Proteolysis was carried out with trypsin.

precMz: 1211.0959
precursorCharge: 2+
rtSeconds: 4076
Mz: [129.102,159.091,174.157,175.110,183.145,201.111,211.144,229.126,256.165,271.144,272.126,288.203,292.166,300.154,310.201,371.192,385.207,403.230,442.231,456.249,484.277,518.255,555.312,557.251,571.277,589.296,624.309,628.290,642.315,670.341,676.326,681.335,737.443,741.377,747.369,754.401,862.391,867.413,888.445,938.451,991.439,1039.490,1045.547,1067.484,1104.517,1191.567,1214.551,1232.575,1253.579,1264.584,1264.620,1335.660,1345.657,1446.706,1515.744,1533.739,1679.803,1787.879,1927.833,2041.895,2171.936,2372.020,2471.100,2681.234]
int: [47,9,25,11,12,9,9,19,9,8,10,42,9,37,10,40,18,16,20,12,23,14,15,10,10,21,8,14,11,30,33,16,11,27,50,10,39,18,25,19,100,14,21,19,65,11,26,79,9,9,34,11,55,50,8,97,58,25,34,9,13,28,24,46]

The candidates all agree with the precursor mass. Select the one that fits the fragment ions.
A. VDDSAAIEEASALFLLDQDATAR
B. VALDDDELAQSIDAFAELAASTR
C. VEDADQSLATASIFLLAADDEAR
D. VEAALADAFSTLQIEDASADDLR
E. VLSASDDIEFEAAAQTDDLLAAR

D fits best.

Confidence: very strong, 99%
Marked peaks: 256.165 = int AAL | 272.126 = int EAA | 288.203 = y2 | 300.154 = b3 | 371.192 = b4 | 385.207 = int EAAL | 403.230 = y3 | 484.277 = b5 | 518.255 = y4 | 555.312 = b6 | 589.296 = y5 | 670.341 = b7 | 676.326 = y6 | 741.377 = b8 | 747.369 = y7 | 862.391 = y8 | 867.413 = y16-H2O(2+) | 888.445 = b9 | 991.439 = y9 | 1104.517 = y10 | 1232.575 = y11 | 1345.657 = y12 | 1446.706 = y13 | 1533.739 = y14